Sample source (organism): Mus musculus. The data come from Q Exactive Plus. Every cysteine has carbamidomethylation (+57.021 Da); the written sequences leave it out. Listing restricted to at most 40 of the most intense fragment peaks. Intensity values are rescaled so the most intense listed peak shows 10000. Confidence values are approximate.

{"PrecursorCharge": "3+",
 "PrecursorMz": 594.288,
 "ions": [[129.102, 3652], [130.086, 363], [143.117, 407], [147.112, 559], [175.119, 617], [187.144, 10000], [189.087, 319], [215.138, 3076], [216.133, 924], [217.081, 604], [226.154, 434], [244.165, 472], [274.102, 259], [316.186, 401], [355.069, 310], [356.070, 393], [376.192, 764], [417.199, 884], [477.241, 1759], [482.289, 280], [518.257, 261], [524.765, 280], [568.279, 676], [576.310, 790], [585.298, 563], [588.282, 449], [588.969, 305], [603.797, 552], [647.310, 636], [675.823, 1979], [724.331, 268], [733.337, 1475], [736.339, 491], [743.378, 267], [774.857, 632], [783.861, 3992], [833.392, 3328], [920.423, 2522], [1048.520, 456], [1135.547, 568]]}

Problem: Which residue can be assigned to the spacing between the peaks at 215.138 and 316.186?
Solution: The spacing of 101.048 matches threonine (T), whose residue mass is 101.048.

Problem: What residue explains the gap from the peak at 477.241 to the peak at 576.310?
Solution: The observed gap, 99.069, agrees with the residue mass of valine (V), 99.068.

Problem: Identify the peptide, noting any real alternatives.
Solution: TLTDGSASKSPCVTGSGR (99%)

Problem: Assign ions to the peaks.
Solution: y1 at 175.119 | a2 at 187.144 | int(TD-28) at 189.087 | b2 at 215.138 | int(SK) at 216.133 | int(TD) at 217.081 | int(TDG) at 274.102 | b3 at 316.186 | y4 at 376.192 | y8^2+ at 417.199 | y5 at 477.241 | y10^2+ at 524.765 | y11^2+ at 568.279 | y6 at 576.310 | parent-18^3+ at 588.282 | y12^2+ at 603.797 | y13^2+ at 647.310 | y14^2+ at 675.823 | y15-18^2+ at 724.331 | b8 at 733.337 | y7 at 736.339 | y16-18^2+ at 774.857 | y16^2+ at 783.861 | y8 at 833.392 | y9 at 920.423 | y10 at 1048.520 | y11 at 1135.547

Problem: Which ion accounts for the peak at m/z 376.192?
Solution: That's y4 at m/z 376.192, in other words the last 4 residues (GSGR), charge 1+.

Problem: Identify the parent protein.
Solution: Little elongation complex subunit 1 (Ice1, E9Q286), residues 557 to 574.

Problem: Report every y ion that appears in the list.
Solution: y1, y4, y5, y6, y7, y8, y9, y10, y11, y12, y13, y14 and y16.